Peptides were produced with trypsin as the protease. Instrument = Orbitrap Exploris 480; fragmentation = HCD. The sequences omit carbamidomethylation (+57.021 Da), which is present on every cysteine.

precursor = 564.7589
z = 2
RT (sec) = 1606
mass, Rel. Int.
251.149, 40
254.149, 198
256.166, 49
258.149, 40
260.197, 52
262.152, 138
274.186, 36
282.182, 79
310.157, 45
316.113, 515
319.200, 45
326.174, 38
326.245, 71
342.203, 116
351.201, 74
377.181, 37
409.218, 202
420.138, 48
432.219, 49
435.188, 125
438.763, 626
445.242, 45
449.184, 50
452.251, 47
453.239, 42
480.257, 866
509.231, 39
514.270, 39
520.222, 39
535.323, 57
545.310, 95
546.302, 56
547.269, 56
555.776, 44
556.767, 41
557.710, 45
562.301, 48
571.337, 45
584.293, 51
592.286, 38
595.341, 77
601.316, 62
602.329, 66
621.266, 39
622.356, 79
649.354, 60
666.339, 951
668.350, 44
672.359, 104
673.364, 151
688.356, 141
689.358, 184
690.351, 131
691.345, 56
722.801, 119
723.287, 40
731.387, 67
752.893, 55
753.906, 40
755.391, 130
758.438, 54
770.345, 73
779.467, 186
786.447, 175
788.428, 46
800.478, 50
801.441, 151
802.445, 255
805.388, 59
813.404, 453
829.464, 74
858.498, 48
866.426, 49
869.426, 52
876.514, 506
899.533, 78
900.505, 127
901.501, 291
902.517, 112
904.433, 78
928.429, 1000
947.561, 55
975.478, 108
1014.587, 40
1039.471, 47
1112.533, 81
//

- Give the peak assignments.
  262.152 (y2 +SR), 409.218 (y3 +F), 480.257 (y4 +A), 666.339 (y5 +W), 813.404 (y6 +F), 928.429 (y7 +D), 316.113 (b3 +AED), 1039.471 (y8-H2O), 449.184 (int DFW), 520.222 (int DFWA)

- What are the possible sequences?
  AEDFWAFSR
Confidence: confident
Likely co-fragmented peptide: EDVHAAFVQAGLTGFK (3+, m/z 563.96): 351.201 (y3), 452.251 (y4), 622.356 (y6), 770.345 (b7)